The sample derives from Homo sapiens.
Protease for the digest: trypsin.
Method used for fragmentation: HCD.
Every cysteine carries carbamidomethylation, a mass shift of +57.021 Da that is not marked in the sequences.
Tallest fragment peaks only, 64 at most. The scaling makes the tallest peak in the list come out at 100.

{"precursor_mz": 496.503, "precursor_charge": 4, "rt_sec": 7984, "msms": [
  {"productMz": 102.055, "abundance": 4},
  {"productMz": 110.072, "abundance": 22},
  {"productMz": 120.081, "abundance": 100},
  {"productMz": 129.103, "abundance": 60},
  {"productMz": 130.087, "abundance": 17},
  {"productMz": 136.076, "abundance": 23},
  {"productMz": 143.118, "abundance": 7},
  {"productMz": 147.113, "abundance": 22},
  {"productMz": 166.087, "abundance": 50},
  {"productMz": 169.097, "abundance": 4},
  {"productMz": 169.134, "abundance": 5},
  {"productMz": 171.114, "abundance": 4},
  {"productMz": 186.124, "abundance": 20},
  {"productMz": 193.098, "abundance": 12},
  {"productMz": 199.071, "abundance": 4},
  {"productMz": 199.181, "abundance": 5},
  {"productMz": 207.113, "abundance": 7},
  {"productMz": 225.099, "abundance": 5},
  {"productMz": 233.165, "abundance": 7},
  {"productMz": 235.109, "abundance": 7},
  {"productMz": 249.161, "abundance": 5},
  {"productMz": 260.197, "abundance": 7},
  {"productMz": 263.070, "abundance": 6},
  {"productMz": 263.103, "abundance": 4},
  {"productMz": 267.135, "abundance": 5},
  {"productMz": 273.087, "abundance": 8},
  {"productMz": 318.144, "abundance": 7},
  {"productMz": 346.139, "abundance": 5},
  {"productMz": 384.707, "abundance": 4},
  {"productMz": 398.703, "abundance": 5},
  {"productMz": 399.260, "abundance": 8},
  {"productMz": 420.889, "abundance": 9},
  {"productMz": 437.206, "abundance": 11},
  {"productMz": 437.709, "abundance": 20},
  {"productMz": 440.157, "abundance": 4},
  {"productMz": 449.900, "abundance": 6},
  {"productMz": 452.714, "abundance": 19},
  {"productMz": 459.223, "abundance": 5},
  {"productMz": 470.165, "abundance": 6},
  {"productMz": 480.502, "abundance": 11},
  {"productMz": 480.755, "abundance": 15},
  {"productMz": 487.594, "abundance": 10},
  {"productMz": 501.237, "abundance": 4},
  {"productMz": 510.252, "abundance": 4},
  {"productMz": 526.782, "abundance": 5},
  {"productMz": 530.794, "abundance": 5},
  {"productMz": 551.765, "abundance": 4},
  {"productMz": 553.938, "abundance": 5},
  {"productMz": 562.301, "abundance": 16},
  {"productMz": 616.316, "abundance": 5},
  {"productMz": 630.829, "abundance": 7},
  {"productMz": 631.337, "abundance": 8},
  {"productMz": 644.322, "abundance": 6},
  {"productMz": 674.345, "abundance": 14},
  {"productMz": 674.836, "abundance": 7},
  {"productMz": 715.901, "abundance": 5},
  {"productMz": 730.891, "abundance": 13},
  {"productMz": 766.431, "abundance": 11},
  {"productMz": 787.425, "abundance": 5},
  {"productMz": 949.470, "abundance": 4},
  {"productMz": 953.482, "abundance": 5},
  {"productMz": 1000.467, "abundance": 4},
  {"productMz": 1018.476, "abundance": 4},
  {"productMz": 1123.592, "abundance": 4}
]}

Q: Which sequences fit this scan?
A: M[Oxidation]DFILSHAVYCRDVLK - 99%

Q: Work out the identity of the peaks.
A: 110.072 = imm. H, 120.081 = imm. F, 129.103 = y1-18, 130.087 = y1-17, 136.076 = imm. Y, 143.118 = AV-28 internal, 147.113 = y1, 171.114 = AV internal, 199.071 = b2-64, 225.099 = SH internal, 235.109 = DF-28 internal, 260.197 = y2, 263.070 = b2, 263.103 = DF internal, 346.139 = b3-64, 420.889 = y10(3+), 449.900 = y11(3+), 459.223 = b4-64, 480.502 = precursor-64(4+), 480.755 = precursor-64(4+)+i, 487.594 = y12(3+), 526.782 = y8(2+), 562.301 = y9(2+), 630.829 = y10(2+), 631.337 = y10(2+)+i, 674.345 = y11(2+), 730.891 = y12(2+), 787.425 = y13(2+), 953.482 = y7, 1123.592 = y9

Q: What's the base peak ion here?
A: The peak at m/z 120.081 comes from imm. F, that is, the immonium ion of phenylalanine.